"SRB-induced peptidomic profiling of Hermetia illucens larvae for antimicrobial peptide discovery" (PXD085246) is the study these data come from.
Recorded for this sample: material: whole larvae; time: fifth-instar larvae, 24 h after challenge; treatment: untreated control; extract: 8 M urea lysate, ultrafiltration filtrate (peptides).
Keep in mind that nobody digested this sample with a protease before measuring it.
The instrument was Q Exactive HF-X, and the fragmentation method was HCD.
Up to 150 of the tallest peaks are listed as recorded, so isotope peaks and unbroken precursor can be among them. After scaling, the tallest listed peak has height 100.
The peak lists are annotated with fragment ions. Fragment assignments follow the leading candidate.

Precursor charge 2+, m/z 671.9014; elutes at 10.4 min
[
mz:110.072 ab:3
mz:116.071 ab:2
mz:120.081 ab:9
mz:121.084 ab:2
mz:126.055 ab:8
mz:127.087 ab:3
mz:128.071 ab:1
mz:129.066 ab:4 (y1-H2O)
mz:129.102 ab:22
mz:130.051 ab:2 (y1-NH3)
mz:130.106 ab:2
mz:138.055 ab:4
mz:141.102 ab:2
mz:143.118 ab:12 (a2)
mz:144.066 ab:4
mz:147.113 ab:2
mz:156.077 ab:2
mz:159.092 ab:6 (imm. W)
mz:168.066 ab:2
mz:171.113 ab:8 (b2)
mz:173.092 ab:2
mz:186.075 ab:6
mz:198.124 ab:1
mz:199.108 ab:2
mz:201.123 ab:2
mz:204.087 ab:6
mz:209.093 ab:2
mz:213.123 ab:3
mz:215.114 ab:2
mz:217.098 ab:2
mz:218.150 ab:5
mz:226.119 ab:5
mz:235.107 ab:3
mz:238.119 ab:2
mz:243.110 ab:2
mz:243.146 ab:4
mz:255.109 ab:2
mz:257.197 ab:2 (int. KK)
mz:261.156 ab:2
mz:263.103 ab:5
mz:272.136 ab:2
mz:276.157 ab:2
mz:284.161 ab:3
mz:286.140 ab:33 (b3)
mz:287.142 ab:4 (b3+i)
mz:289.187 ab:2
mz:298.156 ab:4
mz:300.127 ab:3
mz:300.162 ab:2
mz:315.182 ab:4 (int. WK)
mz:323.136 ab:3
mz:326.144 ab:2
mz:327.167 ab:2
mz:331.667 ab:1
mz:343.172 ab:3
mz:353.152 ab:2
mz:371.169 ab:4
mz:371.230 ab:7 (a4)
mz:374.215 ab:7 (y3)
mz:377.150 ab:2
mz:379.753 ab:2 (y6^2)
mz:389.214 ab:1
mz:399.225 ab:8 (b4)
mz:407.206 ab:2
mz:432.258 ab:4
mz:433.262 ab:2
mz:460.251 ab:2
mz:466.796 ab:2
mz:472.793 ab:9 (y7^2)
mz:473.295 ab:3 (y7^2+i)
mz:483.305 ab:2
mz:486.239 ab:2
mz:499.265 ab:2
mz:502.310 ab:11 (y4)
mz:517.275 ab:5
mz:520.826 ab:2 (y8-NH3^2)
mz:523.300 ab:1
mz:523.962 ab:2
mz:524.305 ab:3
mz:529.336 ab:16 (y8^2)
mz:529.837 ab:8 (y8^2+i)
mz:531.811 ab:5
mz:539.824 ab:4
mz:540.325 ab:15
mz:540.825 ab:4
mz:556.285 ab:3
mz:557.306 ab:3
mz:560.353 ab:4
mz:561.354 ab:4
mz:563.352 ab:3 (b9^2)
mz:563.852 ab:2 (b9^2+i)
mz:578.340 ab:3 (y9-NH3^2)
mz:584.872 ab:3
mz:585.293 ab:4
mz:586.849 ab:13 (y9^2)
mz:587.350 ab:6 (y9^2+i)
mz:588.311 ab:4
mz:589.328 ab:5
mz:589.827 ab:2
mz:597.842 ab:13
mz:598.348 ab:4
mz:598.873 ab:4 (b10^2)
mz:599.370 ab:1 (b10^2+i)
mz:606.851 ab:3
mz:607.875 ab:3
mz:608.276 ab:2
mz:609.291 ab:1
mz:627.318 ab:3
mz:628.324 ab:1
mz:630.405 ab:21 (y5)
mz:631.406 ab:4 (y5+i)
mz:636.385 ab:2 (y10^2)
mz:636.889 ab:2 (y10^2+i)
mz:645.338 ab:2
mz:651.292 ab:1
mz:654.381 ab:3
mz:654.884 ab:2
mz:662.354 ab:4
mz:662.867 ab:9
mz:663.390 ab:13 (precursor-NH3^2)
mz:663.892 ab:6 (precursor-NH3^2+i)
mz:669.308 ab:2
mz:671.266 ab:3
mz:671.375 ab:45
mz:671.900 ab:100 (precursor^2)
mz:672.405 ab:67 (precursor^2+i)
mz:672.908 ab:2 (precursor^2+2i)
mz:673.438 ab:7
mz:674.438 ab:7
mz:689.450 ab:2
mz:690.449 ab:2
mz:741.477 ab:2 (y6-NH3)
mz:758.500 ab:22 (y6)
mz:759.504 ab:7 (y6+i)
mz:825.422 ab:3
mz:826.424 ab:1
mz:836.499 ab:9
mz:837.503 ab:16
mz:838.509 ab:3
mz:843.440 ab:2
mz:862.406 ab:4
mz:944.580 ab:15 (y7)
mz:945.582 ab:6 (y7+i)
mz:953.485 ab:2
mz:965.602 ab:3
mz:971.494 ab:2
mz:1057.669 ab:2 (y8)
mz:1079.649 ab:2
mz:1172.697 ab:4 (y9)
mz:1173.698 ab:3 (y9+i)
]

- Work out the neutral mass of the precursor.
  1341.788 Da, obtained as 2 × (m/z − 1.00728).

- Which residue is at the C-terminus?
  It is glutamine (Q).

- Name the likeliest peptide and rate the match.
  1. AVDLWKKKRAQ	99%

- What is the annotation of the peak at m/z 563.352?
  The peak at m/z 563.352 is b9^2: the first 9 residues (AVDLWKKKR), charge 2+.

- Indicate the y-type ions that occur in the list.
  y3, y4, y5, y6, y7, y8, y9 and y10.

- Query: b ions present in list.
  b2, b3, b4, b9 and b10.